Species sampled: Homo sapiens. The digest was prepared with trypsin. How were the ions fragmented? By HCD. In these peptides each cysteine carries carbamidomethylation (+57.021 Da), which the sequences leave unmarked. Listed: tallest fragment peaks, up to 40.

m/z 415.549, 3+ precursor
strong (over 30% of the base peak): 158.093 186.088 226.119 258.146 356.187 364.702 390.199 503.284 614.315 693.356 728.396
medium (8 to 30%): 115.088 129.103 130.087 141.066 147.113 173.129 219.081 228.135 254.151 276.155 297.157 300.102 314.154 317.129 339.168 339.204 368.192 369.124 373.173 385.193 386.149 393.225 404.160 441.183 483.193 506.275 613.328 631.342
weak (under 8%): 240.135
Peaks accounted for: y(1)-18 = 129.103, y(1)-17 = 130.087, y(1) = 147.113, a(2) = 158.093, b(2) = 186.088, internal MS = 219.081, internal PQ = 226.119, internal LN = 228.135, y(2)-18 = 258.146, y(2) = 276.155, b(3)-17 = 300.102, b(3) = 317.129, internal LPQ = 339.204, y(6)-17(2+) = 356.187, y(6)(2+) = 364.702, y(3)-17 = 373.173, b(4)-18 = 386.149, y(3) = 390.199, b(4) = 404.160, y(4) = 503.284, y(5)-18 = 613.328, y(5)-17 = 614.315, y(5) = 631.342, y(6) = 728.396
Candidate: NAMSLPQLNEK (99%)
Elemental formula: C52H89N15O18S
From protein: Cdc42 effector protein 4 (CDC42EP4, Q9H3Q1)
Location: 115-125
Organism: Homo sapiens
Stretches of unproven order: N1-A2